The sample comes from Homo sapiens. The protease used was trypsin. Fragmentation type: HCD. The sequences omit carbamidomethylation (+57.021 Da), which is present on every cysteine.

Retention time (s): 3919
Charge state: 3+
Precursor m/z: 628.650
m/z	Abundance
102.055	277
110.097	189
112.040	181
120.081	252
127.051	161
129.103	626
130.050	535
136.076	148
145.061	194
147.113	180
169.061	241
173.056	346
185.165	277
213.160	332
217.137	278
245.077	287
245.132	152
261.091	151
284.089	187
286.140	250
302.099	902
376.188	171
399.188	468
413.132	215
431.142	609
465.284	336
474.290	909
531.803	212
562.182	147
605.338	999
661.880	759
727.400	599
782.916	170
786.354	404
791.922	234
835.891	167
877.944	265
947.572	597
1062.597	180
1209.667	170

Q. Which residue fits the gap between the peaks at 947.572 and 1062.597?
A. Subtraction gives 115.025, which matches the residue mass of aspartate (D) (115.027).

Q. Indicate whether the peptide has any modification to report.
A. Modified: yes (acetylation on the N-terminus).

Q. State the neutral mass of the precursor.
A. 1882.928 Da, i.e. (m/z − 1.00728) × 3.

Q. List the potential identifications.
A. (ac)-SGDEMIFDPTMSKKKK - 0.99

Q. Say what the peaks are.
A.
102.055 → a1
120.081 → imm F
129.103 → y1-H2O
130.050 → b1
145.061 → int GD-CO
147.113 → y1
169.061 → b2-H2O
173.056 → int GD
217.137 → int MI-CO
245.077 → int DE
245.132 → int MI
261.091 → int EM
284.089 → b3-H2O
302.099 → b3
376.188 → int IFD
413.132 → b4-H2O
431.142 → b4
465.284 → y8-H2O++
474.290 → y8++
531.803 → y9++
562.182 → b5
605.338 → y10++
661.880 → y11++
727.400 → y12++
782.916 → y13-H2O++
791.922 → y13++
877.944 → y15++
947.572 → y8
1062.597 → y9
1209.667 → y10